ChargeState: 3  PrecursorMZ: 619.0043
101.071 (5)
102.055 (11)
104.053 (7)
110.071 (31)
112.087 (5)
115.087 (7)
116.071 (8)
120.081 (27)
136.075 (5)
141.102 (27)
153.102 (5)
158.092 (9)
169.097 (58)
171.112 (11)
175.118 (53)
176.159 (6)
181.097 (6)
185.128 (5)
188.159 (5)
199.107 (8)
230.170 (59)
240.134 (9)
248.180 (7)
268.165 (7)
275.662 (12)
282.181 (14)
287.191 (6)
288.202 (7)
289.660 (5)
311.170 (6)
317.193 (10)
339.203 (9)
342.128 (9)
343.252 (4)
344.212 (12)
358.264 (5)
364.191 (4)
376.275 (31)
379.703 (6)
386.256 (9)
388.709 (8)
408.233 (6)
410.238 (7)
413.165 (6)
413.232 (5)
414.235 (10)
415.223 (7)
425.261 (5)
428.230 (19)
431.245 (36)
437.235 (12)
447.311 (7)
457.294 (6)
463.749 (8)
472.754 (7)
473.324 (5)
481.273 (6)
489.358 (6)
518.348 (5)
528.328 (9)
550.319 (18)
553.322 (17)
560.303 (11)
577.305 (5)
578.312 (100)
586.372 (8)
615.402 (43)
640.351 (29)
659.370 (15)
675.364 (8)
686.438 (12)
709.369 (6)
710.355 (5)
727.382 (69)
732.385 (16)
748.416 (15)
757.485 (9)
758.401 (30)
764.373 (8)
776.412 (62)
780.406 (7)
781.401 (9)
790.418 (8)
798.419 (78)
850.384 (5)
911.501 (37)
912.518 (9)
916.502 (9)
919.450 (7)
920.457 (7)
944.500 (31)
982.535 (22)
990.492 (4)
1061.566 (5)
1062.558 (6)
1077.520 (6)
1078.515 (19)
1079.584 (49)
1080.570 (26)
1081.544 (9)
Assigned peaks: 578.312 = b3+, 798.419 = y8+, 727.382 = y7+, 776.412 = b5+, 230.170 = intact tag, 169.097 = int(PA), 175.118 = y1+, 1079.584 = y11+, 911.501 = y9+, 431.245 = b2+, 944.500 = b7+, 110.071 = imm. H, 758.401 = b5-H2O+, 640.351 = y6+, 141.102 = int(PA-CO), 120.081 = imm. F, 982.535 = y10+, 550.319 = a3+, 553.322 = y5+, 748.416 = a5+, 282.181 = int(PAL), 344.212 = b1+, 171.112 = int(PT-CO), 560.303 = b3-H2O+, 916.502 = a7+, 158.092 = y1-NH3+, 199.107 = int(PT), 675.364 = b4+, 780.406 = y8-H2O+, 288.202 = y2+, 1062.558 = y11-NH3+, 709.369 = y7-H2O+, 408.233 = y3-NH3+, 181.097 = int(PT-H2O), 185.128 = int(AL), 710.355 = y7-NH3+, 112.087 = imm. R-NH3, 413.232 = b2-H2O+, 425.261 = y3+, 364.191 = y7++
Putative peptide: (tmt)-NSFPTPALASSGAHLR
Reliability: 0.99
Mods: a TMT 6/10/11-plex tag on the N-terminus; Chemical formula: C79[13C]4H132N23[15N]O24; Calculated monoisotopic mass: 1853.9951 Da; Error: -2.2 ppm; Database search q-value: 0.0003; From protein: Poly [ADP-ribose] polymerase (PARP4, A0A8V0XGA9); Species: Gallus gallus; Observed mass: 1853.991 Da; Stretches of unproven order: G12-A13

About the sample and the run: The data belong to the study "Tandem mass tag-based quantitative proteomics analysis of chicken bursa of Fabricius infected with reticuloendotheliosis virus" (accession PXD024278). The material is from Gallus gallus. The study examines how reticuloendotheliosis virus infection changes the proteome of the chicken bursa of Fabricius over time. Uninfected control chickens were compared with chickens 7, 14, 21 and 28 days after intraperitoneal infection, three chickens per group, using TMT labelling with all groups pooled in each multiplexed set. Sample conditions: strain: specific-pathogen-free chicken; material: bursa of Fabricius; fraction: 5. Peptides were produced with trypsin as the protease. MS2 spectra: HCD, acquired on Q Exactive Plus.